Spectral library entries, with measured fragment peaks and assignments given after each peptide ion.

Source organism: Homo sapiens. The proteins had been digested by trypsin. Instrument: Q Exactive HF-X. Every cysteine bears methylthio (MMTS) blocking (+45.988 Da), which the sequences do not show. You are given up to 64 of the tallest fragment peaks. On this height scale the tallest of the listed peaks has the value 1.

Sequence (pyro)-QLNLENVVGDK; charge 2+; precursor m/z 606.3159
- 113.563:0.07
- 129.101:0.09 [y1-H2O+]
- 147.113:0.09 [y1+]
- 156.930:0.08
- 164.272:0.07
- 175.119:0.12
- 202.000:0.07
- 226.017:1.00
- 228.134:0.09
- 253.095:0.08
- 265.992:0.07
- 308.197:0.08
- 319.160:0.26 [y3+]
- 329.171:0.09
- 339.167:0.36 [b3+]
- 452.249:0.12 [b4+]
- 560.281:0.24
- 631.333:0.12 [y6+]
- 646.313:0.12
- 717.354:0.23
- 760.380:0.26 [y7+]
- 794.399:0.08 [b7+]
- 986.495:0.09
- 1046.505:0.09
Estimated confidence: high, 99%

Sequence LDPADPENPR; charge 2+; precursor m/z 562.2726
- 112.051:0.17
- 129.102:0.07
- 136.061:0.10
- 141.102:0.26 [internal-PA-CO]
- 152.057:0.17
- 154.498:0.06
- 169.097:0.24 [internal-PA]
- 175.119:0.09 [y1+]
- 201.123:0.14 [a2+]
- 226.237:0.05
- 226.286:0.19
- 226.332:0.11
- 227.103:0.07 [internal-PE]
- 227.411:0.22
- 227.437:0.32
- 284.123:0.57 [internal-DPA]
- 317.763:0.07
- 448.218:0.58 [y8++]
- 488.283:0.08
- 552.757:0.15
- 612.310:1.00 [y5+]
- 690.031:0.06
- 727.340:0.34 [y6+]
- 798.377:0.24 [y7+]
- 799.368:0.07
- 865.410:0.08
- 895.423:0.23 [y8+]
- 909.473:0.07
Estimated confidence: high, 99%

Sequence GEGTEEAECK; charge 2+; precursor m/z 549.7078
- 102.055:0.28 [immonium E]
- 112.051:0.37
- 124.039:0.13
- 129.102:0.29 [y1-H2O+]
- 130.086:0.10 [y1-NH3+]
- 141.066:0.70
- 147.112:0.18 [y1+]
- 152.057:0.36
- 156.077:0.08
- 159.076:1.00 [a2+]
- 169.230:0.06
- 175.119:0.08
- 187.071:0.60 [b2+]
- 197.130:0.08
- 203.101:0.07
- 217.082:0.11
- 221.083:0.11
- 224.969:0.07
- 226.679:0.40
- 226.707:0.41
- 234.147:0.08
- 239.093:0.12
- 244.091:0.15 [b3+]
- 270.110:0.08
- 284.356:0.07
- 296.111:0.46 [y2+]
- 332.974:0.08
- 369.120:0.07
- 381.138:0.09
- 407.142:0.11 [y3-H2O+]
- 425.153:0.15 [y3+]
- 447.671:0.13 [y8-H2O++]
- 448.827:0.09
- 496.186:0.35 [y4+]
- 540.702:0.11 [parent-H2O++]
- 625.232:0.26 [y5+]
- 664.836:0.09
- 754.276:0.30 [y6+]
- 855.319:0.14 [y7+]
- 894.328:0.16 [y8-H2O+]
- 912.339:0.76 [y8+]
- 1057.596:0.08
Estimated confidence: high, 99%